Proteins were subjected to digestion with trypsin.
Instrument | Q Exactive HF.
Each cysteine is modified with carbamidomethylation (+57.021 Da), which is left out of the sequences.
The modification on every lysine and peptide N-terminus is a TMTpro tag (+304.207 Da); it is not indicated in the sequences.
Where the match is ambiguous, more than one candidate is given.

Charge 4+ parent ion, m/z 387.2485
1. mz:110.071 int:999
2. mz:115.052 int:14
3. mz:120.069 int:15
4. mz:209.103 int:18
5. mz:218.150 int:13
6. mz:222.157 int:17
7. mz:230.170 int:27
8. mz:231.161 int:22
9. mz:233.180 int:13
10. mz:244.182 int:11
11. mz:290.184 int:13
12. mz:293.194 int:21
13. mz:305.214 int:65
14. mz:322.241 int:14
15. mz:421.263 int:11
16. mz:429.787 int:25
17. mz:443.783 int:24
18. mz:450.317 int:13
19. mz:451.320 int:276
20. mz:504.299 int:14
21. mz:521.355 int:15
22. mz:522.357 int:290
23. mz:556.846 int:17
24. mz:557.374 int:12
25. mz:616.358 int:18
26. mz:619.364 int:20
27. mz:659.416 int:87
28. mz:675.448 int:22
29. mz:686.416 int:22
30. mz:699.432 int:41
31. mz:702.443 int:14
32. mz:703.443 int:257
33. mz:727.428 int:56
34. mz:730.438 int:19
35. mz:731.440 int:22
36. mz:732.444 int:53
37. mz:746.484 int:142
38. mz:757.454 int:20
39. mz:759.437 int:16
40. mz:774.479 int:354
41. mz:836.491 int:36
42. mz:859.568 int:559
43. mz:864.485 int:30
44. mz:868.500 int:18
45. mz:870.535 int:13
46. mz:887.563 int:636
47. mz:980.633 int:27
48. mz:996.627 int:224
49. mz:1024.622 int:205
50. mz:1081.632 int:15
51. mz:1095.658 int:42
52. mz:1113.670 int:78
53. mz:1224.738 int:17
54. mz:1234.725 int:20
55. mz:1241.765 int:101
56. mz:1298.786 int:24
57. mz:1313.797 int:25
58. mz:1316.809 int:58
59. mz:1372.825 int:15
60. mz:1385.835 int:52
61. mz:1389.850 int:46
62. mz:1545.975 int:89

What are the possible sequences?
RIEALHAK
Posterior probability: 99%

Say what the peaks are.
110.07 Imm-H | 209.10 int HA | 231.16 b1^2 | 305.21 intact tag | 451.32 y1 | 504.30 b6-NH3^2 | 522.36 y2 | 557.37 b2-NH3 | 659.42 y3 | 675.45 a3 | 686.42 b3-NH3 | 703.44 b3 | 746.48 a4 | 757.45 b4-NH3 | 774.48 b4 | 859.57 a5 | 870.54 b5-NH3 | 887.56 b5 | 996.63 a6 | 1024.62 b6 | 1095.66 b7 | 1545.98 parent

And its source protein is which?
Charged multivesicular body protein 7 (Chmp7, D4A7H9), residues 294 to 301 (not unique: other genes encoding it, 1).

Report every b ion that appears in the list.
b1, b3, b4, b5, b6 and b7.

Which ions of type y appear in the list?
y1, y2 and y3.